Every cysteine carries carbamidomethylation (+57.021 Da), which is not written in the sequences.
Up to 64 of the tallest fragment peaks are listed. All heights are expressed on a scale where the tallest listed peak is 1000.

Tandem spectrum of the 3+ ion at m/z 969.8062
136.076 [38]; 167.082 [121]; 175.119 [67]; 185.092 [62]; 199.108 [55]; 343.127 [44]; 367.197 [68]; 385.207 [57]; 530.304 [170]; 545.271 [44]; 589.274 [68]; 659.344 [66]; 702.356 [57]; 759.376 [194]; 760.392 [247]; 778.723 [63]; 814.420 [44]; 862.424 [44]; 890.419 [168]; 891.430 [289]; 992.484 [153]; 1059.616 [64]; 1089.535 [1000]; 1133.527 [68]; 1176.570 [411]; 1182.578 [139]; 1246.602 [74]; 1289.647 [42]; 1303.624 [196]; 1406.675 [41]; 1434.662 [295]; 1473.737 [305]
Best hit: ASASDLPPHQEIGMPSLSPTMTEGNIAR (strong, 90%)
Formula: C122H199N35O43S2
Monoisotopic mass: 2906.3902 Da
Intensity explained: 82%
Backbone bonds with an ion: 13 of 27
Residues whose order the peaks leave open: A1-E11, P15-S16, G24-A27
Ions assigned: [(1089.54, "y10"), (1176.57, "y11"), (1473.74, "y14"), (1434.66, "b14"), (891.43, "y8"), (760.39, "y7"), (1303.62, "b13"), (530.30, "y5"), (992.48, "y9"), (167.08, "int PS-H2O"), (1246.60, "b12"), (1133.53, "b11"), (589.27, "int PPHQE"), (175.12, "y1"), (659.34, "y6"), (185.09, "int PS"), (702.36, "int PPHQEI"), (385.21, "int PSLS"), (199.11, "int PT"), (545.27, "y10(2+)"), (1289.65, "y12"), (1406.68, "a14")]

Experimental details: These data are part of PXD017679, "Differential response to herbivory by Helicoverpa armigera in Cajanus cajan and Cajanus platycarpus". Species: Cajanus cajan. The sample: material: leaf. Cleavage enzyme: trypsin. Instrument | Q Exactive HF.